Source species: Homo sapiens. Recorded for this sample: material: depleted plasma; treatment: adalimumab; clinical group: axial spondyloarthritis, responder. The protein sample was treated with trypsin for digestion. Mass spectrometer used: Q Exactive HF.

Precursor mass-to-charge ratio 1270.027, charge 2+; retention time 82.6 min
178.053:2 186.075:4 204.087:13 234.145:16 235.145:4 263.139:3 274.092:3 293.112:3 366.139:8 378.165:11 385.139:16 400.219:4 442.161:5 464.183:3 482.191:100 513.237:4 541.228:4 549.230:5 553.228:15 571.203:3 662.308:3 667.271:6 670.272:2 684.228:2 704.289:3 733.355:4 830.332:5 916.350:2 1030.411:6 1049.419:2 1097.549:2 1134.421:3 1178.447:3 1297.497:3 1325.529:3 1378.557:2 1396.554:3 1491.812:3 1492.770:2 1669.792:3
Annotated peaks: 234.15 (y2 +SK), 385.14 (y3 +C[Trioxidation]), 482.19 (y4 +P), 553.23 (y5 +A), 667.27 (y6 +N), 830.33 (y7 +Y), 1030.41 (y9 +AE), 263.14 (b2 +VY), 378.17 (b3 +D), 541.23 (b4 +Y), 704.29 (b5 +Y), 1178.45 (b9), 1325.53 (b10 +F), 1396.55 (b11 +A), 464.18 (y4-H2O), 1378.56 (b11-H2O), 235.15 (a2), 513.24 (a4), 293.11 (internal YE), 442.16 (internal YDY), 571.20 (internal DYYE)
Peptide candidates:
- VYDYYETDEFAIAEYNAPC[Trioxidation]SK: fairly confident
Mods: trioxidation on C19; Chemical formula: C113H155N23O42S; Calculated mass: 2538.0421 Da; Bonds covered: 14 of 20; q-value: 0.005; Protein's organism: Homo sapiens; Observed mass: 2538.039 Da; Order not shown by the fragments: V1-Y2, E6-E9, A13-E14, S20-K21